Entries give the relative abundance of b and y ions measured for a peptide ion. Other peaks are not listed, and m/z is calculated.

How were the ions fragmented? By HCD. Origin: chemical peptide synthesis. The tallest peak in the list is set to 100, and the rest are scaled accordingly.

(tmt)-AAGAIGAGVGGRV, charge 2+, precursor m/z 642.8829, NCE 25
301.207(80.0) "b1"
331.209(9.0) "y3"
372.244(51.0) "b2"
388.230(15.0) "y4"
500.303(37.0) "b4"
584.343(100.0) "b12^2+"
613.387(55.0) "b5"
670.409(20.0) "b6"
672.379(42.0) "y8"
741.446(26.0) "b7"
785.463(28.0) "y9"
798.467(15.0) "b8"
856.500(11.0) "y10"
897.536(29.0) "b9"
913.521(35.0) "y11"
954.557(14.0) "b10"
984.559(55.0) "y12"

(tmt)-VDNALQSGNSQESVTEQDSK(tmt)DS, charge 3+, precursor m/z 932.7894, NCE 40
329.239(10.0) "b1"
444.266(29.0) "b2"
558.308(32.0) "b3"
578.335(19.0) "y3"
629.346(100.0) "b4"
665.367(45.0) "y4"
742.430(77.0) "b5"
780.394(27.0) "y5"
870.488(56.0) "b6"
908.452(18.0) "y6"
957.520(12.0) "b7"
1014.542(9.0) "b8"
1037.495(11.0) "y7"
1128.585(10.0) "b9"
1138.542(24.0) "y8"
1215.617(4.0) "b10"
1237.611(4.0) "y9"
1324.643(5.0) "y10"

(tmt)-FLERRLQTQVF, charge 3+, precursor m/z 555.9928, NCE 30
166.086(79.7) "y1"
265.155(23.0) "y2"
377.239(6.8) "b1"
388.237(6.8) "b4^2+"
466.287(14.9) "b5^2+"
490.323(6.8) "b2"
522.829(6.8) "b6^2+"
524.307(100.0) "y8^2+"
586.859(6.8) "b7^2+"
619.365(37.8) "b3"
637.383(20.3) "b8^2+"
645.370(2.7) "y10^2+"
701.412(59.4) "b9^2+"
750.946(18.9) "b10^2+"

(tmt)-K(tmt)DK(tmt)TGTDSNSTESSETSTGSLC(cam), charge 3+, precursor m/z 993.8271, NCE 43
179.048(100.0) "y1"
292.133(27.0) "y2"
294.218(2.0) "b1^2+"
351.731(8.0) "b2^2+"
436.186(3.0) "y4"
530.360(4.0) "b3^2+"
580.884(2.0) "b4^2+"
587.428(15.0) "b1"
609.395(4.0) "b5^2+"
659.919(6.0) "b6^2+"
702.455(32.0) "b2"
717.432(56.0) "b7^2+"
760.948(7.0) "b8^2+"
817.969(26.0) "b9^2+"
861.485(12.0) "b10^2+"
912.009(9.0) "b11^2+"
976.531(19.0) "b12^2+"
1020.047(9.0) "b13^2+"
1063.563(6.0) "b14^2+"
1128.084(6.0) "b15^2+"

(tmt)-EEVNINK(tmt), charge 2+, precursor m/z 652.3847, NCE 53
359.213(100.0) "b1"
376.276(19.0) "y1"
488.255(100.0) "b2"
490.319(15.0) "y2"
587.324(23.0) "b3"
603.403(3.0) "y3"
701.367(25.0) "b4"
717.446(2.0) "y4"
814.451(1.0) "b5"

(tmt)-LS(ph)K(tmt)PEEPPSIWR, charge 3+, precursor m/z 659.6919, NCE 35
175.119(61.0) "y1"
343.254(39.0) "b1"
361.198(7.0) "y2"
378.214(9.0) "y6^2+"
434.259(43.0) "b3^2+"
510.253(8.0) "b2"
547.307(12.0) "b5^2+"
561.314(8.0) "y4"
611.828(37.0) "b6^2+"
658.367(16.0) "y5"
734.411(40.0) "y10^2+"
755.420(100.0) "y6"
817.911(4.0) "y11^2+"
884.462(15.0) "y7"
901.978(5.0) "b11^2+"
1110.558(49.0) "y9"

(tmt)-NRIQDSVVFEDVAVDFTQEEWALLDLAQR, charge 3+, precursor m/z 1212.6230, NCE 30
175.119(7.2) "y1"
303.178(6.0) "y2"
374.215(14.5) "y3"
428.746(20.5) "b5^2+"
472.262(2.4) "b6^2+"
487.299(28.9) "y4"
521.796(8.4) "b7^2+"
571.330(15.7) "b8^2+"
602.326(26.5) "y5"
613.398(1.2) "b3"
644.864(9.6) "b9^2+"
709.385(19.3) "b10^2+"
715.410(27.7) "y6"
741.457(2.4) "b4"
766.899(100.0) "b11^2+"
816.433(53.0) "b12^2+"
828.494(27.7) "y7"
851.952(81.9) "b13^2+"
856.484(14.5) "b5"
899.531(34.9) "y8"
901.486(34.9) "b14^2+"
943.516(2.4) "b6"
958.999(73.5) "b15^2+"
1032.534(14.5) "b16^2+"
1042.584(8.4) "b7"
1083.057(13.3) "b17^2+"
1085.610(32.5) "y9"
1141.653(13.3) "b8"
1147.087(9.6) "b18^2+"
1211.608(14.5) "b19^2+"
1214.653(24.1) "y10"
1276.129(20.5) "b20^2+"
1288.721(4.8) "b9"
1343.695(24.1) "y11"
1347.177(1.2) "y23^2+"
1369.169(7.2) "b21^2+"
1417.764(3.6) "b10"
1461.230(4.8) "b23^2+"
1471.754(13.3) "y12"
1517.772(2.4) "b24^2+"
1532.791(8.4) "b11"
1572.802(13.3) "y13"
1575.285(3.6) "b25^2+"
1631.859(3.6) "b12"
1702.896(3.6) "b13"
1719.870(9.6) "y14"
1801.965(2.4) "b14"
1834.897(9.6) "y15"
1916.992(2.4) "b15"
1933.965(2.4) "y16"

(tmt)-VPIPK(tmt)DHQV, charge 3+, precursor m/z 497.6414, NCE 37
118.086(2.0) "y1"
246.145(4.0) "y2"
329.239(79.0) "b1"
383.204(5.0) "y3"
426.291(7.0) "b2"
476.774(8.0) "y6^2+"
497.347(19.0) "b5^2+"
539.375(26.0) "b3"
554.860(100.0) "b6^2+"
581.843(3.0) "y8^2+"
623.390(36.0) "b7^2+"
855.489(1.0) "y5"
952.541(6.0) "y6"

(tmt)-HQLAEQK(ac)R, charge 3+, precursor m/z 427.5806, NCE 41
175.119(51.0) "y1"
184.118(19.0) "b1^2+"
248.147(35.0) "b2^2+"
345.224(12.0) "y2"
367.229(100.0) "b1"
473.283(19.0) "y3"
495.288(55.0) "b2"
602.326(22.0) "y4"
673.363(33.0) "y5"

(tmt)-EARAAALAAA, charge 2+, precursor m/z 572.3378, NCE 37
161.092(23.0) "y2"
232.129(5.0) "y3"
359.213(7.0) "b1"
364.716(6.0) "b5^2+"
400.235(24.0) "b6^2+"
430.250(2.0) "b2"
456.777(54.0) "b7^2+"
492.295(100.0) "b8^2+"
527.814(58.0) "b9^2+"
586.351(1.0) "b3"
714.426(1.0) "y8"
728.425(2.0) "b5"
785.463(10.0) "y9"
799.462(7.0) "b6"
912.546(7.0) "b7"
983.584(7.0) "b8"

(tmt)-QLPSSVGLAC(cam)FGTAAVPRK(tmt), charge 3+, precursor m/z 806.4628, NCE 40
120.081(23.0) "F immonium"
315.218(3.0) "y3^2+"
358.229(100.0) "b1"
376.276(49.0) "y1"
400.271(5.0) "y5^2+"
435.790(4.0) "y6^2+"
471.313(59.0) "b2"
486.314(3.0) "y7^2+"
514.824(3.0) "y8^2+"
532.377(2.0) "y2"
588.359(5.0) "y9^2+"
629.430(22.0) "y3"
655.398(10.0) "b4"
668.374(7.0) "y10^2+"
703.892(8.0) "y11^2+"
728.498(7.0) "y4"
742.430(28.0) "b5"
760.434(5.0) "y12^2+"
788.945(11.0) "y13^2+"
799.535(8.0) "y5"
838.479(4.0) "y14^2+"
841.498(10.0) "b6"
870.572(9.0) "y6"
881.995(4.0) "y15^2+"
898.520(40.0) "b7"
925.511(5.0) "y16^2+"
971.620(7.0) "y7"
974.038(17.0) "y17^2+"
1011.604(17.0) "b8"
1028.641(28.0) "y8"
1030.580(5.0) "y18^2+"
1082.641(13.0) "b9"
1175.710(19.0) "y9"
1242.671(3.0) "b10"
1335.740(22.0) "y10"
1406.778(21.0) "y11"
1519.862(6.0) "y12"
1576.883(14.0) "y13"
1947.068(3.0) "y17"

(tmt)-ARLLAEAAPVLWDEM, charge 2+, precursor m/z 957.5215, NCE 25
150.058(2.0) "y1"
279.101(7.0) "y2"
301.207(2.0) "b1"
394.128(7.0) "y3"
457.308(3.0) "b2"
477.800(1.0) "b7^2+"
513.319(12.0) "b8^2+"
561.845(10.0) "b9^2+"
570.393(1.0) "b3"
580.207(18.0) "y4"
611.379(42.0) "b10^2+"
667.922(86.0) "b11^2+"
683.477(6.0) "b4"
693.291(13.0) "y5"
754.514(4.0) "b5"
760.961(38.0) "b12^2+"
818.475(100.0) "b13^2+"
882.996(66.0) "b14^2+"
889.412(28.0) "y7"
954.593(12.0) "b7"
960.450(7.0) "y8"
1025.630(44.0) "b8"
1031.487(2.0) "y9"
1221.752(16.0) "b10"
1334.836(17.0) "b11"